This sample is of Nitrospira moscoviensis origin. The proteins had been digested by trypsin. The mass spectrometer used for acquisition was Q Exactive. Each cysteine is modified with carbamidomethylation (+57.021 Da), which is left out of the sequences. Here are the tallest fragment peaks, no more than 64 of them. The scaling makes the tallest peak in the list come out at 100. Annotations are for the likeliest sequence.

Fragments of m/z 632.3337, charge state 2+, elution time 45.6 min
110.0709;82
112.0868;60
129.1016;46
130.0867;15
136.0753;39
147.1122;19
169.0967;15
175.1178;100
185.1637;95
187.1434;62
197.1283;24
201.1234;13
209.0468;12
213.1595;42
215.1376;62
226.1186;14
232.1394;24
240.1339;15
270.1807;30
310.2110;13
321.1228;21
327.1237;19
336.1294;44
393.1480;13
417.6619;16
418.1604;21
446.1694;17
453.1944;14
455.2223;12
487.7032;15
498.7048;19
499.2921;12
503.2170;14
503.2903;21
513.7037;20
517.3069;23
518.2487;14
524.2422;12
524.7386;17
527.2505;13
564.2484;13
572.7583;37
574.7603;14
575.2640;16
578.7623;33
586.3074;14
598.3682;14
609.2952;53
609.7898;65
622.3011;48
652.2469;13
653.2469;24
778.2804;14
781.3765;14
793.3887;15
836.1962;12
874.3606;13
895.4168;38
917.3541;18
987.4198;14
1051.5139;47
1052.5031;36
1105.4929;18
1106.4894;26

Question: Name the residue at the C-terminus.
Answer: Arginine, symbol R.

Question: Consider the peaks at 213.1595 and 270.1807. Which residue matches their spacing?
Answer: A residue mass of 57.0215, that of glycine (G), matches the observed gap of 57.0212.

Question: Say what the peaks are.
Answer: 175.1178 (y1), 503.2903 (y4), 781.3765 (y6), 895.4168 (y7), 1051.5139 (y9), 213.1595 (b2), 270.1807 (b3), 185.1637 (a2), 112.0868 (R-NH3 immonium), 136.0753 (Y immonium)

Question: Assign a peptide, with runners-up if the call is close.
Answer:
- IVGVNYDVTQR - 99%

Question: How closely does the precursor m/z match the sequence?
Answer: Against the calculated m/z of 632.3382, the error is -7.2 ppm.